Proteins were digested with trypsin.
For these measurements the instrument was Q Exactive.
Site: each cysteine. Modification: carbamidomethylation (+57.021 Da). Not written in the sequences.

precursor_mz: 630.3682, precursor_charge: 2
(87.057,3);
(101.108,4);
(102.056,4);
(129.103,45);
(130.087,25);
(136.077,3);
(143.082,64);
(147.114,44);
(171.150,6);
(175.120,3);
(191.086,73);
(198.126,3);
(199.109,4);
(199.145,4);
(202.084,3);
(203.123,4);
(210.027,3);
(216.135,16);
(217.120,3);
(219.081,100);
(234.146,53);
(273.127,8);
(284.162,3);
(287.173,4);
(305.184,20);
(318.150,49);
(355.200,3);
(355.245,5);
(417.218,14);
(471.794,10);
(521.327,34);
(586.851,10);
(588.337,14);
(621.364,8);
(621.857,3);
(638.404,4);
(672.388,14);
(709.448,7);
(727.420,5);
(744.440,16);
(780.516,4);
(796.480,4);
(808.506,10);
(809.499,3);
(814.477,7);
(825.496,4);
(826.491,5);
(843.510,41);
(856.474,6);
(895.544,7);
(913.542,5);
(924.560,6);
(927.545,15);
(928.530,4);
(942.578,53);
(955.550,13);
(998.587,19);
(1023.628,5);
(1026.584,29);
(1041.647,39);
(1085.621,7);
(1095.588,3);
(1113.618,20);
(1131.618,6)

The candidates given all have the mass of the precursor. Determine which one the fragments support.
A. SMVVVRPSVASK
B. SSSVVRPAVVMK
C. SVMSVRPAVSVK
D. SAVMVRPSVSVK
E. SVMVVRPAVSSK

SMVVVRPSVASK, option A. Matching the b and y ions to the spectrum gives 19 for A, 3 for B, 6 for C, 3 for D and 13 for E.

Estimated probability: 99%
Assignments: 101.108 -> imm K, 129.103 -> y1-H2O, 130.087 -> y1-NH3, 147.114 -> y1, 171.150 -> internal-VV-CO, 191.086 -> a2, 199.145 -> internal-VV, 216.135 -> y2-H2O, 217.120 -> y2-NH3, 219.081 -> b2, 234.146 -> y2, 284.162 -> internal-PSV, 287.173 -> y3-H2O, 305.184 -> y3, 318.150 -> b3, 355.200 -> internal-PSVA, 355.245 -> internal-VVR, 417.218 -> b4, 471.794 -> y9++, 521.327 -> y10++, 586.851 -> y11++, 588.337 -> y6, 621.364 -> precursor-H2O++, 621.857 -> precursor-NH3++, 672.388 -> b6, 727.420 -> y7-NH3, 744.440 -> y7, 825.496 -> y8-H2O, 826.491 -> y8-NH3, 843.510 -> y8, 856.474 -> b8, 924.560 -> y9-H2O, 927.545 -> a9, 942.578 -> y9, 955.550 -> b9, 998.587 -> a10, 1023.628 -> y10-H2O, 1026.584 -> b10, 1041.647 -> y10, 1085.621 -> a11, 1113.618 -> b11